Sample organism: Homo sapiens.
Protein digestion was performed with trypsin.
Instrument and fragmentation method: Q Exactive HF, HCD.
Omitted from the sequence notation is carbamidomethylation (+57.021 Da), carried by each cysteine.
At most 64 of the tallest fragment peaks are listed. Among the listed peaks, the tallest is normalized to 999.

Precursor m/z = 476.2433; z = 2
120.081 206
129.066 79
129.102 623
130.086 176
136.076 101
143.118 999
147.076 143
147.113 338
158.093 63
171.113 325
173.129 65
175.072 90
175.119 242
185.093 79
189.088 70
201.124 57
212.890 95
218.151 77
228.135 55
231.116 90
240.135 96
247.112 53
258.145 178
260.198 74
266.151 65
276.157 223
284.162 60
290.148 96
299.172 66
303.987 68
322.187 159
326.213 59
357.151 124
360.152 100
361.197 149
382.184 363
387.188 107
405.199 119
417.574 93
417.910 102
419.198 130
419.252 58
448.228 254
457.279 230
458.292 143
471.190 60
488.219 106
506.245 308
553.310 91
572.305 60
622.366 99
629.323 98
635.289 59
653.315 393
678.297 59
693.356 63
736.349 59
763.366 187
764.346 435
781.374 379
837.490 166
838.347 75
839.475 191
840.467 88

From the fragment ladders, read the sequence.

With a charge of 2+, the precursor at m/z 476.2433 amounts to 950.472 Da as a neutral molecule.

Start at 19.018 (water plus a proton) and follow the y series from the C-terminus:
y1 147.113: +128.095 = K
y2 276.157: +129.044 = E
y3 405.199: +129.042 = E
y4 506.245: +101.046 = T
y5 653.315: +147.070 = F
y6 781.374: +128.059 = Q
MH+ - last y ion: 170.11 = a gap that could be A + V, or G + L/I

b ladder as read from the N-terminus, with a proton (1.007) as the base:
b2 171.113: +170.106 = a gap that could be A + V, or G + L/I
b3 299.172: +128.059 = Q

Reading, N- to C-terminus: {170.106}QFTEEK (unresolved stretches are given as masses).

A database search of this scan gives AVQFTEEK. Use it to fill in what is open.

- AV: calculated 170.106, observed 170.106
The whole peptide comes to 950.471 Da, against 950.472 measured.

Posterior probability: 0.99
Assignments:
* 143.118 = a(2)
* 129.102 = y(1)-H2O
* 764.346 = y(6)-NH3
* 653.315 = y(5)
* 781.374 = y(6)
* 382.184 = y(6)-H2O 2+
* 147.113 = y(1)
* 171.113 = b(2)
* 506.245 = y(4)
* 276.157 = y(2)
* 120.081 = Imm-F
* 763.366 = y(6)-H2O
* 258.145 = y(2)-H2O
* 130.086 = y(1)-NH3
* 405.199 = y(3)
* 387.188 = y(3)-H2O
* 299.172 = b(3)
* 228.135 = internal VQ